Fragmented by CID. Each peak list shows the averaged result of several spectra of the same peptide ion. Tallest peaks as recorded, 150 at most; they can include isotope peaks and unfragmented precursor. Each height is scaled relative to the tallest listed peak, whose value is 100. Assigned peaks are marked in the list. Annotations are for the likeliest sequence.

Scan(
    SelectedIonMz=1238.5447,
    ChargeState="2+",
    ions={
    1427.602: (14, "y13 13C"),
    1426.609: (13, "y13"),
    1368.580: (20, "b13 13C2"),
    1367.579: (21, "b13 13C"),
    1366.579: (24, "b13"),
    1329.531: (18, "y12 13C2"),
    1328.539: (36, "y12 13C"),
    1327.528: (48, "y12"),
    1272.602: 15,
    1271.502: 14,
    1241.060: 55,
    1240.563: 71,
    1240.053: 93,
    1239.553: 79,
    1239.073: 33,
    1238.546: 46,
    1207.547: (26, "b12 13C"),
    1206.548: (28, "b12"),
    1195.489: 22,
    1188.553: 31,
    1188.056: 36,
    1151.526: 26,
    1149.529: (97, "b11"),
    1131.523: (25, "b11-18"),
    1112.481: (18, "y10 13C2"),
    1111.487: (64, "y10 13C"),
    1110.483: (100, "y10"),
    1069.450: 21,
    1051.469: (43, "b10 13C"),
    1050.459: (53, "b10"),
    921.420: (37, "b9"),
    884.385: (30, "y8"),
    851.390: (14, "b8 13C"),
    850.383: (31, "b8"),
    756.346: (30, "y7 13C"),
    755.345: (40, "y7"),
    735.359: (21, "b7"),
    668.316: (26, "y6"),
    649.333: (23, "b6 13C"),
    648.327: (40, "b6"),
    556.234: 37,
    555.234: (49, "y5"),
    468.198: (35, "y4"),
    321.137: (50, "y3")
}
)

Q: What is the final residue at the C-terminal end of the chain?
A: Asparagine (N).

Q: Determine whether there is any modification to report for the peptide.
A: Yes, the following: carbamidomethylation on C13.

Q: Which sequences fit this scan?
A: FTSAQISDAEVGC[+57.0215]PEESLSFTSN
Probability: 99%

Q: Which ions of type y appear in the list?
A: y3, y4, y5, y6, y7, y8, y10, y12 and y13.